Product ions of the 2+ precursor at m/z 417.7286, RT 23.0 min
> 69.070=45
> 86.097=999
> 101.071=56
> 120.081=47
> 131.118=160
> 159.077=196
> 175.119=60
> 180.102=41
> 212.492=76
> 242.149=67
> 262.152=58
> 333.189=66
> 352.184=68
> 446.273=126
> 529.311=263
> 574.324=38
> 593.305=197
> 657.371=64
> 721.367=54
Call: IQM[+15.9949]LASR
ID confidence: high, 99%
Alternative assignments: none
Molecular formula: C34H63N11O11S
Monoisotopic mass: 833.4429 Da
Precursor error: -0.3 ppm
Matched intensity: 85%
Backbone bonds with an ion: 6 of 6
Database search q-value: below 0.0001
Residues the ladder does not order: none
Peak annotations:
86.097	L/I immonium
101.071	Q immonium
159.077	int(AS)
175.119	y1
242.149	b2
262.152	y2
333.189	y3
352.184	y6-H2O(2+)
446.273	y4
529.311	y5-CH4SO
593.305	y5
657.371	y6-CH4SO
721.367	y6

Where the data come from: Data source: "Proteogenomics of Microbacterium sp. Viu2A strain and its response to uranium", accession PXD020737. Organism: Microbacterium sp. The protease used was trypsin. MS/MS acquired on Q Exactive HF.